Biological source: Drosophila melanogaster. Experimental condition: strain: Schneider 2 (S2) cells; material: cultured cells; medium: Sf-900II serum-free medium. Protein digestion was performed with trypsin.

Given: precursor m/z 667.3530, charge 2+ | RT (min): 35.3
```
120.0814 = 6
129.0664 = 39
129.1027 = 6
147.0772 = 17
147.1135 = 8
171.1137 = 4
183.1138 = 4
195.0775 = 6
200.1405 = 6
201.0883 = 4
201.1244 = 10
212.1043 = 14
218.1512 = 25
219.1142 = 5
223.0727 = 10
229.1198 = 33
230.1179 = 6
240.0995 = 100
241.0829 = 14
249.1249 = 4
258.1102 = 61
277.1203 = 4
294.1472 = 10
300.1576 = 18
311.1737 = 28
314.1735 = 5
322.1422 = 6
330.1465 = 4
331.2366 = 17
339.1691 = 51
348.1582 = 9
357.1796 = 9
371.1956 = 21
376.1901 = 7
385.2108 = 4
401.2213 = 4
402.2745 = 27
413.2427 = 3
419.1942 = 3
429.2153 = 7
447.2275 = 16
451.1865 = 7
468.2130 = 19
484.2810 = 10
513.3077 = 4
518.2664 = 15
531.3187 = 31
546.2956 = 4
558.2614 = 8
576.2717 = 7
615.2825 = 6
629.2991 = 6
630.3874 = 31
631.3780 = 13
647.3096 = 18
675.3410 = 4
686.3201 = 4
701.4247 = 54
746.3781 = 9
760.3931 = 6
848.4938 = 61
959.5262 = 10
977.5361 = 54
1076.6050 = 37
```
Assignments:
147.1135  y(1)
218.1512  y(2)
331.2366  y(3)
402.2745  y(4)
531.3187  y(5)
630.3874  y(6)
701.4247  y(7)
848.4938  y(8)
977.5361  y(9)
1076.6050  y(10)
258.1102  b(2)
357.1796  b(3)
129.1027  y(1)-18
200.1405  y(2)-18
201.1244  y(2)-17
513.3077  y(5)-18
959.5262  y(9)-18
240.0995  b(2)-18
241.0829  b(2)-17
339.1691  b(3)-18
468.2130  b(4)-18
615.2825  b(5)-18
686.3201  b(6)-18
230.1179  a(2)
171.1137  int. AV
201.0883  int. EA
219.1142  int. FA
229.1198  int. VE
249.1249  int. EF-28
277.1203  int. EF
300.1576  int. AVE
314.1735  int. EAI
330.1465  int. EFA-18
348.1582  int. EFA
371.1956  int. AVEA
376.1901  int. VEF
385.2108  int. EAIA
413.2427  int. VEAI
447.2275  int. VEFA
120.0814  F immonium
Call: EQVEFAVEAIAK
Estimated probability: 0.99
Molecular formula: C60H96N14O20
Calculated mass: 1332.6925 Da
Precursor mass error: -0.8 ppm
Explained intensity: 76%
Cleavages seen: 10 of 11